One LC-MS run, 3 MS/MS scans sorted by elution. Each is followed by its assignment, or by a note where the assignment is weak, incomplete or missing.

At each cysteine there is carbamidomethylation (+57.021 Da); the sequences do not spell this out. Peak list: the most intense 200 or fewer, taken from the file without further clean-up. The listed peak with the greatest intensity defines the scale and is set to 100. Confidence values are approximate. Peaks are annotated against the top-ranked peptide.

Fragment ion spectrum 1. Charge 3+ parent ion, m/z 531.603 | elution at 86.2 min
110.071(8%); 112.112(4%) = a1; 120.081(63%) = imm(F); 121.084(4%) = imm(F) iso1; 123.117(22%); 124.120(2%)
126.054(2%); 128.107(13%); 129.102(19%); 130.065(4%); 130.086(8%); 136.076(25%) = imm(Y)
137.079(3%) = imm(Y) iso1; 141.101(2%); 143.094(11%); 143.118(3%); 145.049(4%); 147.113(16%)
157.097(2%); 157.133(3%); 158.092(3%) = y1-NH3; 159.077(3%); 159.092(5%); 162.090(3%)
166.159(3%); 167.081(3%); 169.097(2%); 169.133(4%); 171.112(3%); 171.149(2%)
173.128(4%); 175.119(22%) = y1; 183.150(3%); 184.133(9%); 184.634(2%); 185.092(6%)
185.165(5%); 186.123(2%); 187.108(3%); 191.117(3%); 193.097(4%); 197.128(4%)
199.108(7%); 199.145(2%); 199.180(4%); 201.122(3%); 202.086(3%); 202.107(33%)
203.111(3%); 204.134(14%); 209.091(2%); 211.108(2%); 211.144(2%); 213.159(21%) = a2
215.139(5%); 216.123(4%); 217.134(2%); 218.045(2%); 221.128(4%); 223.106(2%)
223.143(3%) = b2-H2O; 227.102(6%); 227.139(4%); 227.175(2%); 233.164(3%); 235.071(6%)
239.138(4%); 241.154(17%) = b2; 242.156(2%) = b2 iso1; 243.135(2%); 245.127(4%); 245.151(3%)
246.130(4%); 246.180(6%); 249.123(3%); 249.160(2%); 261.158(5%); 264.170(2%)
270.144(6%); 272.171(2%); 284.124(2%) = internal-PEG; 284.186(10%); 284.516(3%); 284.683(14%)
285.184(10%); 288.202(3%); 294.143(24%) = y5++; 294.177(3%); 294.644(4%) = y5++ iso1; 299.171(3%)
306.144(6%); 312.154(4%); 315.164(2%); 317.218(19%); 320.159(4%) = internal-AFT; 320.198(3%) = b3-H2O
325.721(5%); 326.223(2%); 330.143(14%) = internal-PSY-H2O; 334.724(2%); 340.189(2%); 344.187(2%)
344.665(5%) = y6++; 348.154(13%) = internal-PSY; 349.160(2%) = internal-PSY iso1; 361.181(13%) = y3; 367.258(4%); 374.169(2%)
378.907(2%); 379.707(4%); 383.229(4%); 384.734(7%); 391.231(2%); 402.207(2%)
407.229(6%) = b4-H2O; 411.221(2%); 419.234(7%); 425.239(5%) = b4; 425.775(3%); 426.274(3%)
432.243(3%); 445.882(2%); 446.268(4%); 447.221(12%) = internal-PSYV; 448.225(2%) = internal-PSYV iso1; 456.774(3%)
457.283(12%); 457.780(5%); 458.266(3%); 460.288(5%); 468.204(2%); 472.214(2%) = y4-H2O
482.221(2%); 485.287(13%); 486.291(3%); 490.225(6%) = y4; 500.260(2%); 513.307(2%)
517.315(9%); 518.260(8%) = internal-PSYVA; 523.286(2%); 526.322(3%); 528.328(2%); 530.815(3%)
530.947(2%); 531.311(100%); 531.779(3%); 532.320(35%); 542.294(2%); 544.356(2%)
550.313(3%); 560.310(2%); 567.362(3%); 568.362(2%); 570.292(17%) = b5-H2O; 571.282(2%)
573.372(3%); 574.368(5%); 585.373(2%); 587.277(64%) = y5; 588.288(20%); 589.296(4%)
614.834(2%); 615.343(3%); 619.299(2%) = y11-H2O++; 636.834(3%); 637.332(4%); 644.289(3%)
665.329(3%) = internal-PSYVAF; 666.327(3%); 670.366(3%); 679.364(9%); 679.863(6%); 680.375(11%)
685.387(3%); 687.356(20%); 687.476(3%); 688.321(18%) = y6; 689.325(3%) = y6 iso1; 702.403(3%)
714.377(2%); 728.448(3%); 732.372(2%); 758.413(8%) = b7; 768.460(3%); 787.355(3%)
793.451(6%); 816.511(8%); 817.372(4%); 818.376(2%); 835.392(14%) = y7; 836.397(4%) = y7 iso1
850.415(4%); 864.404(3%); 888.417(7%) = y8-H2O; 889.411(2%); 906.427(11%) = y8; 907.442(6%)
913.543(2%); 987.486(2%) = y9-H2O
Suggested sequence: (+26)-ITPSYVAFTPEGER (0.75) / another sequence or form (0.25)

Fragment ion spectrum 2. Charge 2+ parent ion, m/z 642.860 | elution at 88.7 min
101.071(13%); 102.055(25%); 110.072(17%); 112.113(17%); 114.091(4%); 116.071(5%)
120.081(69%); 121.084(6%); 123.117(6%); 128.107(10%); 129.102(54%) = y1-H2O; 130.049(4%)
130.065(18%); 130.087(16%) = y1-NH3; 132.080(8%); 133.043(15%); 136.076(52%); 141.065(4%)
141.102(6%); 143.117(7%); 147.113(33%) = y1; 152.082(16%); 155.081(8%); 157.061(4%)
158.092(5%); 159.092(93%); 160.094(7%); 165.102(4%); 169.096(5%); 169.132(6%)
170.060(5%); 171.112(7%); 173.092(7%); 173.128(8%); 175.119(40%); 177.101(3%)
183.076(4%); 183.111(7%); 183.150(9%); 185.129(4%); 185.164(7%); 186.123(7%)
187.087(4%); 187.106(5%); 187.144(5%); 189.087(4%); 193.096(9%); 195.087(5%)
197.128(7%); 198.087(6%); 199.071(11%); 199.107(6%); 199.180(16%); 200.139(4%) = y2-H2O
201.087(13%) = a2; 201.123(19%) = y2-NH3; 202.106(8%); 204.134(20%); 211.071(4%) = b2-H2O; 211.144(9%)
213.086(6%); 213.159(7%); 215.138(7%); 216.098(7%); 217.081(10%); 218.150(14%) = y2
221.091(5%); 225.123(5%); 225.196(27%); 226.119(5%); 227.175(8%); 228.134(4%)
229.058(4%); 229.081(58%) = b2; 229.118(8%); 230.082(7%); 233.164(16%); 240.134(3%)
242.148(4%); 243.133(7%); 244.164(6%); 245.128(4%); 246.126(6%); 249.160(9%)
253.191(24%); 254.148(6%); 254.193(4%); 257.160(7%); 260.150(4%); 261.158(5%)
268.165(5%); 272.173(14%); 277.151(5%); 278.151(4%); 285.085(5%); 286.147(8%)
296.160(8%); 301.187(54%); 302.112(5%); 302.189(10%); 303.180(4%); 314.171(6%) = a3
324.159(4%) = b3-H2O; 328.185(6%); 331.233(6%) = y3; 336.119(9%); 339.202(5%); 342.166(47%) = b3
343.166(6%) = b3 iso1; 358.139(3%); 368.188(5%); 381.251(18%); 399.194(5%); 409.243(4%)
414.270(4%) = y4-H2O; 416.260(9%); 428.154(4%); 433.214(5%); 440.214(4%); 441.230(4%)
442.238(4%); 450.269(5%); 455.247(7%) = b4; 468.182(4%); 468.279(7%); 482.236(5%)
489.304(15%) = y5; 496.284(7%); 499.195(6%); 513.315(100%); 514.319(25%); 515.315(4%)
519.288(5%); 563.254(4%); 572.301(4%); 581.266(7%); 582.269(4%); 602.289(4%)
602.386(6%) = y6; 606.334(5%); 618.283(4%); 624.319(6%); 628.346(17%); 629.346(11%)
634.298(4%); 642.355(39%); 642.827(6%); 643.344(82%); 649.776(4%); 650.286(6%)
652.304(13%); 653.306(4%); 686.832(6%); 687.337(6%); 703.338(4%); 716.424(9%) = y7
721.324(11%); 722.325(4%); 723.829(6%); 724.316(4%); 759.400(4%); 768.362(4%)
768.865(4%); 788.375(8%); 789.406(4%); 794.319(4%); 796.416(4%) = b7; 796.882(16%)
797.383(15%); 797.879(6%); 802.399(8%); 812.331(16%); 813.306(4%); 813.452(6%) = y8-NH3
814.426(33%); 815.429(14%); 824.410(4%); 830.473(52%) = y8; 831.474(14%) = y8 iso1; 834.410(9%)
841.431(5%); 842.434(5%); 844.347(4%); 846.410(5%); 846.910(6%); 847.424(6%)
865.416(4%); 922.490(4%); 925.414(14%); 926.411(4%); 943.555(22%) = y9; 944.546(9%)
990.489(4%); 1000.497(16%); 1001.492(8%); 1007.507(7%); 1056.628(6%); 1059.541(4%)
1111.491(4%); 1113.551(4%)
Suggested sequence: (ac)-ADLINNLGTIAK (0.90)
Molecular formula: C56H97N15O19
Matched intensity: 19%
Bond coverage: 9 of 11

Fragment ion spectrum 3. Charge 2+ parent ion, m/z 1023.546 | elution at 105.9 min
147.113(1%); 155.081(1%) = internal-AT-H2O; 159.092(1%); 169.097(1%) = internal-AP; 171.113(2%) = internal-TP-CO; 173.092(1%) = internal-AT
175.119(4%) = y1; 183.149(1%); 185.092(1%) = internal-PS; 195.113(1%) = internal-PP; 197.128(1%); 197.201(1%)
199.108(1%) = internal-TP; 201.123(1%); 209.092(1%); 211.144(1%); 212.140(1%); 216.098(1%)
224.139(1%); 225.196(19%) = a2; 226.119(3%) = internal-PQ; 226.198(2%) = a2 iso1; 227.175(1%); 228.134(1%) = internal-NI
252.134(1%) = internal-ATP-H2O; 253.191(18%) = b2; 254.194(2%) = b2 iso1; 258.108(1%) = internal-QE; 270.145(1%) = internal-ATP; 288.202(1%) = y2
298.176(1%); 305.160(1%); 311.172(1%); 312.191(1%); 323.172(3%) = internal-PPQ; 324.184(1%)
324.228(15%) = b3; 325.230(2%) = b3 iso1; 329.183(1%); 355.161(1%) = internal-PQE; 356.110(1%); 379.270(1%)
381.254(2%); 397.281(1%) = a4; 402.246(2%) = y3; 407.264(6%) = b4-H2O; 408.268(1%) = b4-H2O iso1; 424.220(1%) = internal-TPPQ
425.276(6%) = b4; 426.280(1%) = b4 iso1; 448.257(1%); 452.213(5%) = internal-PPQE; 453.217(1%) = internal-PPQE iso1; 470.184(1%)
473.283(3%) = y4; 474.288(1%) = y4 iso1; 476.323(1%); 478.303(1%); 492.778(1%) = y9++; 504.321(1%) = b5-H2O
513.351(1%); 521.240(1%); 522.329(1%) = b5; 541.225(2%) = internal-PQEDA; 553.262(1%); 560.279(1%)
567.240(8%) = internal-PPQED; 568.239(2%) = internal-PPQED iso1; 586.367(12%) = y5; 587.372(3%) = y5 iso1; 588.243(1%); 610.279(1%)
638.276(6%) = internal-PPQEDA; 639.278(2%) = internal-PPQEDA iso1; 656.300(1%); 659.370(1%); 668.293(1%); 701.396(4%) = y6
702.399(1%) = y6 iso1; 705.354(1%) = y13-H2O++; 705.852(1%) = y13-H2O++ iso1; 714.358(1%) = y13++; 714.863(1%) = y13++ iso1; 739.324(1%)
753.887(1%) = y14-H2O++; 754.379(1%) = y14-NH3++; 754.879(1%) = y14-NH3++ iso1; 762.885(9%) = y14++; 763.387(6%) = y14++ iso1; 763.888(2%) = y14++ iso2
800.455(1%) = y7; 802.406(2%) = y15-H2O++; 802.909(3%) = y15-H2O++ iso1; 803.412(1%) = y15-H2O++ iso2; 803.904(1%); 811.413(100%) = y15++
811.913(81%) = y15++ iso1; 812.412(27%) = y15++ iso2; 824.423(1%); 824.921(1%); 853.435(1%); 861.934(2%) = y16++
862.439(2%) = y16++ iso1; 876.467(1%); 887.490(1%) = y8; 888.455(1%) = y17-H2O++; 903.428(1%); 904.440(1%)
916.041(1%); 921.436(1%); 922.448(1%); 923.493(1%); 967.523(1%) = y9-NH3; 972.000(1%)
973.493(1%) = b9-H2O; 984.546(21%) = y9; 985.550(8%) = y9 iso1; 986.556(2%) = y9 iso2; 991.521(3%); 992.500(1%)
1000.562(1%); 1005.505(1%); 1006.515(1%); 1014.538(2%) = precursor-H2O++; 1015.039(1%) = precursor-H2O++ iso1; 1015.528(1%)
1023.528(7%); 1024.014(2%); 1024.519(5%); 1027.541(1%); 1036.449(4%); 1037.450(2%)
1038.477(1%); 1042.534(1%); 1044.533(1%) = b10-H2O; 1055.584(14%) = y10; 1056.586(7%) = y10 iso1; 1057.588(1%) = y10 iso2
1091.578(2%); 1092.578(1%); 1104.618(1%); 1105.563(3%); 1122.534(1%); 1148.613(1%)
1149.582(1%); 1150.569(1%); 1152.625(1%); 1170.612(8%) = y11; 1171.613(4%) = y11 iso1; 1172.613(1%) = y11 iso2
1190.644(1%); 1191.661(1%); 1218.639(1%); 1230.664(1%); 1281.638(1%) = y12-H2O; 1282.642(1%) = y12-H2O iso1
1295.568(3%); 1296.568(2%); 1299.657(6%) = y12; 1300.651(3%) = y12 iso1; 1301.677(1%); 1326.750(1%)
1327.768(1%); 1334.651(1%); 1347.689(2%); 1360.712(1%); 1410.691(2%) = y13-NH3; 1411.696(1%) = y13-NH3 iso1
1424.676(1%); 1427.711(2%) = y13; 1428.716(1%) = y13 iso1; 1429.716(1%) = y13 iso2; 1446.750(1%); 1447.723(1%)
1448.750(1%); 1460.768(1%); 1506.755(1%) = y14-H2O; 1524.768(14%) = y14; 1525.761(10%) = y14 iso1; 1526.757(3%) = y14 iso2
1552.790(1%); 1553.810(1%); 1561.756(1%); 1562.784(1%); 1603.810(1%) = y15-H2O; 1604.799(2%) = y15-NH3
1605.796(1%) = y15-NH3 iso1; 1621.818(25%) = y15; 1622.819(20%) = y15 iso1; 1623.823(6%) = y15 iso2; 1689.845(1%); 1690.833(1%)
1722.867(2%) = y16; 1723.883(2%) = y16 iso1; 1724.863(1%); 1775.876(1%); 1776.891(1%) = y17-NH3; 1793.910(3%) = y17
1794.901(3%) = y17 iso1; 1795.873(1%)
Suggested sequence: (+26)-ILATPPQEDAPSVDIANIR (0.80) / another sequence or form (0.20)

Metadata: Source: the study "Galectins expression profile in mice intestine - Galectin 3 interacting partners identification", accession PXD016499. Sample from Mus musculus. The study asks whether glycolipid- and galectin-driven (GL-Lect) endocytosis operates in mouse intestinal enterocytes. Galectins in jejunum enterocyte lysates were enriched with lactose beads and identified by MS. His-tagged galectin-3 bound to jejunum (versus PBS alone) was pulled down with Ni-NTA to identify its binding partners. Experimental condition: strain: C57BL/6; material: jejunum enterocytes. Digestion of the proteins employed trypsin. For these spectra the fragmentation method was HCD.